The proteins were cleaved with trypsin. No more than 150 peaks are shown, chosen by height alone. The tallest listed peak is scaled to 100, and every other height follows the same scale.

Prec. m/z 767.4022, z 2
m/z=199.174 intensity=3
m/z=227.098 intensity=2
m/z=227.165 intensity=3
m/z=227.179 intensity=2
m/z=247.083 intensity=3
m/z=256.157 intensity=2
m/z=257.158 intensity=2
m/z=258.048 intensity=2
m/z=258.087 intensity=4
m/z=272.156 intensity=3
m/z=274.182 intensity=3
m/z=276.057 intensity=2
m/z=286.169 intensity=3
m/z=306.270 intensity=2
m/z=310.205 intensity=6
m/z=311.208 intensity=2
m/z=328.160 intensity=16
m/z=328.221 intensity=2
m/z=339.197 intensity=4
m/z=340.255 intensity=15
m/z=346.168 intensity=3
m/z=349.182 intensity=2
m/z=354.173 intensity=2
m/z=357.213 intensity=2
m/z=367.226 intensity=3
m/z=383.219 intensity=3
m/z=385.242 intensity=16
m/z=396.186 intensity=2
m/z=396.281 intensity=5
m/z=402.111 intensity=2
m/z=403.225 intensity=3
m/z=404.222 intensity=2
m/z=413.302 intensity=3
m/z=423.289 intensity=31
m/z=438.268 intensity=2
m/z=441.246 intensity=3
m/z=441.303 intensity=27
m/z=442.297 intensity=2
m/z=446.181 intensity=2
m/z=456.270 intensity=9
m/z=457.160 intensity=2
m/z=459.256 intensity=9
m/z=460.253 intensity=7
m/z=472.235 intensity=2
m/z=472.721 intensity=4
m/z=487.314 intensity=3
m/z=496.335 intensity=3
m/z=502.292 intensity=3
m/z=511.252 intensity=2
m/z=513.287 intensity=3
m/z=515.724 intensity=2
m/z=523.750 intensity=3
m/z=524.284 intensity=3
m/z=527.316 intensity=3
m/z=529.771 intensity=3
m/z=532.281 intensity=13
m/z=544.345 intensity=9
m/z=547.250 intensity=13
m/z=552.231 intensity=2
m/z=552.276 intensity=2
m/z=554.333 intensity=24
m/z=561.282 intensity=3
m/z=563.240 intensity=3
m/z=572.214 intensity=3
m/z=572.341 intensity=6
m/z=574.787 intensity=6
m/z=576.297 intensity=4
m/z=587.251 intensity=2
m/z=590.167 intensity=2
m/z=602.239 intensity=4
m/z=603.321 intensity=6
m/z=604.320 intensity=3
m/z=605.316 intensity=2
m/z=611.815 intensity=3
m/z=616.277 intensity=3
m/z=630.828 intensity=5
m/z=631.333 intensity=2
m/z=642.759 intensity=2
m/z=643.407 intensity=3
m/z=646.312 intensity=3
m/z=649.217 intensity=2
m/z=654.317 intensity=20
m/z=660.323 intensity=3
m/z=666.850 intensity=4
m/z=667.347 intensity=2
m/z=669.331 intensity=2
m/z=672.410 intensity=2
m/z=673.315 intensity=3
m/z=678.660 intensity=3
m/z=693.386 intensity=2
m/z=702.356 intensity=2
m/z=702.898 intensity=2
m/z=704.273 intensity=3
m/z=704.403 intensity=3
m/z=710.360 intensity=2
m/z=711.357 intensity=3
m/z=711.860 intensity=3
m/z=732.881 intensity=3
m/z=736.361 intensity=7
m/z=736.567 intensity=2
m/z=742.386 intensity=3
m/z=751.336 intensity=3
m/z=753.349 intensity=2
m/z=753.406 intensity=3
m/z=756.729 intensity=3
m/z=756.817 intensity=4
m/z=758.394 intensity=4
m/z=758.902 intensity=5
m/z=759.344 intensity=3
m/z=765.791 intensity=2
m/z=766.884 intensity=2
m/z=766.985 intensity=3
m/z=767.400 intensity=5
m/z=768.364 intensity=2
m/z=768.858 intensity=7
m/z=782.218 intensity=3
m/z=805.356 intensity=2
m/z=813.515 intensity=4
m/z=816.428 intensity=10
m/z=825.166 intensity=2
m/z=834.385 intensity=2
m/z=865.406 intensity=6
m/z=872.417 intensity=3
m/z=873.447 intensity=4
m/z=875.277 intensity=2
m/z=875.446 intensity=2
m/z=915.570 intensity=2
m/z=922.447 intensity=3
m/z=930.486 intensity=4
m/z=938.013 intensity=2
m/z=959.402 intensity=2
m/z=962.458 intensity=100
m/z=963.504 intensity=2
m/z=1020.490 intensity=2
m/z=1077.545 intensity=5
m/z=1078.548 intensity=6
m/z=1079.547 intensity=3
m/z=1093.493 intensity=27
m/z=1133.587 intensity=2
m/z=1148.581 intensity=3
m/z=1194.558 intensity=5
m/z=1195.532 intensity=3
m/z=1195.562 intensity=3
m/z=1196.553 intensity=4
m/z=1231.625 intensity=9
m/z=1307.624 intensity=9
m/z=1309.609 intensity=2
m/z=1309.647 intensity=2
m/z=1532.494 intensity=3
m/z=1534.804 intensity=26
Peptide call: IILTMPETMSIER (99%)
Mods: none
Molecular formula: C66H116N16O21S2
Monoisotopic mass: 1532.7942 Da
Share of listed intensity explained: 40%
Bond coverage: 6 of 12
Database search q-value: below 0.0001
Stretches of unproven order: T8-R13
Fragment assignments: 328.221 [int ILT], 340.255 [b_3+], 423.289 [b_4-H2O+], 441.303 [b_4+], 472.721 [y_8-H2O++], 544.345 [a_5+], 547.250 [y_9++], 554.333 [b_5-H2O+], 572.341 [b_5+], 654.317 [y_11++], 736.361 [y_6+], 758.394 [parent-H2O++], 758.902 [parent-H2O++ M+1], 767.400 [parent++], 865.406 [y_7+], 962.458 [y_8+], 1093.493 [y_9+], 1307.624 [y_11+]